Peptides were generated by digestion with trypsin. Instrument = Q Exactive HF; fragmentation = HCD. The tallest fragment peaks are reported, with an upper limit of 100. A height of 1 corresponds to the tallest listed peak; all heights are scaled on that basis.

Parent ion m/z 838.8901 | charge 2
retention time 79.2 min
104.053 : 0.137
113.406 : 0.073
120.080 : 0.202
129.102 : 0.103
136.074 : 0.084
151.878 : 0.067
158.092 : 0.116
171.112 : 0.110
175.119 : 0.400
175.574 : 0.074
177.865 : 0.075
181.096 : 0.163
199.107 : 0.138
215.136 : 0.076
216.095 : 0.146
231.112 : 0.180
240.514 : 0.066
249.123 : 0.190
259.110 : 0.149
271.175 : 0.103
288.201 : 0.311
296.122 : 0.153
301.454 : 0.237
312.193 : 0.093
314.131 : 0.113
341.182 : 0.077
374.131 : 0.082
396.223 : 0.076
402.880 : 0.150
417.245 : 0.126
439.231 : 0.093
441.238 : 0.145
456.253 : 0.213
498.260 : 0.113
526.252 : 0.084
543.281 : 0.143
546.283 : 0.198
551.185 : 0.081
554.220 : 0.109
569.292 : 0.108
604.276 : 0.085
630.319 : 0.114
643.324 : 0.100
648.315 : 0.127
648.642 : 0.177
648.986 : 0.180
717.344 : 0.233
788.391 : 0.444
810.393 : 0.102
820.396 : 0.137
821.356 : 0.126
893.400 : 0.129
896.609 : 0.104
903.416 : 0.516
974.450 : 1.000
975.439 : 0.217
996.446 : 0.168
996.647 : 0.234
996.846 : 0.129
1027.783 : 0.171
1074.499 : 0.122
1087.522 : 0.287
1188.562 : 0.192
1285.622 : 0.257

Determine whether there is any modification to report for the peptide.
No, nothing to report.

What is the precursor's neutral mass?
Take the m/z, subtract 1.00728, multiply what remains by 2, and you get 1675.766 Da.

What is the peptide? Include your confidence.
EFDPTIADASSSPPSR [high, 99%]

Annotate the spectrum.
Imm-F = 120.08, y1-NH3+ = 158.09, PT-CO internal = 171.11, y1+ = 175.12, PT-H2O internal = 181.10, PT internal = 199.11, TI internal = 215.14, a2+ = 249.12, b2-H2O+ = 259.11, DPT-H2O internal = 296.12, DPT internal = 314.13, b3-H2O+ = 374.13, y4-NH3+ = 439.23, y4+ = 456.25, y5-NH3+ = 526.25, y5+ = 543.28, PTIADA internal = 569.29, y6+ = 630.32, y13++ = 643.32, y7+ = 717.34, y8+ = 788.39, y9+ = 903.42, y10+ = 974.45, y11+ = 1087.52, y12+ = 1188.56, y13+ = 1285.62

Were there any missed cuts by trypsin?
No missed sites.

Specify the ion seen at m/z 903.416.
m/z 903.416: y9+, the last 9 residues (DASSSPPSR), charge 1+.

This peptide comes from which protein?
Caldesmon 1 (CALD1, A0A8D0S0Y4), residues 190 to 205; the same sequence is also encoded elsewhere (other genes: 22).